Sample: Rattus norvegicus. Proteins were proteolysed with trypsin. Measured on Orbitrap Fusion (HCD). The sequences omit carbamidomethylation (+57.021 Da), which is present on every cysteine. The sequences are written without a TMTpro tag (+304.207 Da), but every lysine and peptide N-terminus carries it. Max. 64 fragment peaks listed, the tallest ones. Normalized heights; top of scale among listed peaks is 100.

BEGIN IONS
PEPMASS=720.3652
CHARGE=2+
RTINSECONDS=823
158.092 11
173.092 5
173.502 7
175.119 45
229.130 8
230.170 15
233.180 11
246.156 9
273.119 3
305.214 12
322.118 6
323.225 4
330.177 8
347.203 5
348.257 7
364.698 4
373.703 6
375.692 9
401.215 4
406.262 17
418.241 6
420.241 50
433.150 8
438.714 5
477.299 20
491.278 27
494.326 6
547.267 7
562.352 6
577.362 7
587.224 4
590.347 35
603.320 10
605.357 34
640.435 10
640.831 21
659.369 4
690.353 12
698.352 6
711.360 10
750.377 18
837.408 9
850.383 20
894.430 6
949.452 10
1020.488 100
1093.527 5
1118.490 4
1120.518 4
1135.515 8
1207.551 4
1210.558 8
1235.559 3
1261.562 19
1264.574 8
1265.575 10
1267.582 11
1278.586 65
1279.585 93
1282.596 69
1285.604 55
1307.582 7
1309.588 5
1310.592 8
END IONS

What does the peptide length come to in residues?
Peptide length = 11 residues.

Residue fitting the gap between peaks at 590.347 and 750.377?
A gap of 160.030 fits cysteine (C) with carbamidomethylation, residue mass 160.031.

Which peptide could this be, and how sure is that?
{"DAVCSGQATAR": "very high"}

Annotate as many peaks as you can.
y1 175.119, y2 246.156, y3 347.203, y4 418.241, y6 603.320, y7 690.353, y8 850.383, y9 949.452, y10 1020.488, b1 420.241, b2 491.278, b3 590.347, b4 750.377, b5 837.408, b6 894.430, b8 1093.527, y1-NH3 158.092, y2-NH3 229.130, y3-NH3 330.177, y4-NH3 401.215, a3 562.352, prec-H2O^2+ 711.360, internal-AT 173.092, internal-SGQ 273.119, internal-CSGQ 433.150, intact tag 305.214

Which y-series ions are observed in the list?
y1, y2, y3, y4, y6, y7, y8, y9 and y10.